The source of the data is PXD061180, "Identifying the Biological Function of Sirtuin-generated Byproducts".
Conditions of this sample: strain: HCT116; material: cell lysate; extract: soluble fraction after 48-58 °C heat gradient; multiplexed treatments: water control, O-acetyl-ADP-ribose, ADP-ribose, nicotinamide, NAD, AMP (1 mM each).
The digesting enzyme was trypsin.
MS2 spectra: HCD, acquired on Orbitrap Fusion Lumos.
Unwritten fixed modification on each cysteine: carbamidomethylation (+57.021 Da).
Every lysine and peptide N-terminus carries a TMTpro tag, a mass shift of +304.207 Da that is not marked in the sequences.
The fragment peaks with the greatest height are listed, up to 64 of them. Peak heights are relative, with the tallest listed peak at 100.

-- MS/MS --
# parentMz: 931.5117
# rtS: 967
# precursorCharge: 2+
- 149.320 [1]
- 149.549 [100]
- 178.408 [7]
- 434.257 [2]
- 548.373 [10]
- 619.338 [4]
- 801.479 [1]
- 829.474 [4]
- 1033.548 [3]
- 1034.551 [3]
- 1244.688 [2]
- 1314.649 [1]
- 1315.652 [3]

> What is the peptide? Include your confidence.
EGQPIPESGDPK [90%]

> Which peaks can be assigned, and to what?
434.257: b1
548.373: y2
619.338: b3
801.479: a5
829.474: b5
1033.548: y7
1034.551: y7 M+1
1314.649: b10

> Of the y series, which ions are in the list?
y2 and y7.

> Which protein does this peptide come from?
Signal-induced proliferation-associated protein 1 (SIPA1, Q96FS4), residues 949 to 960.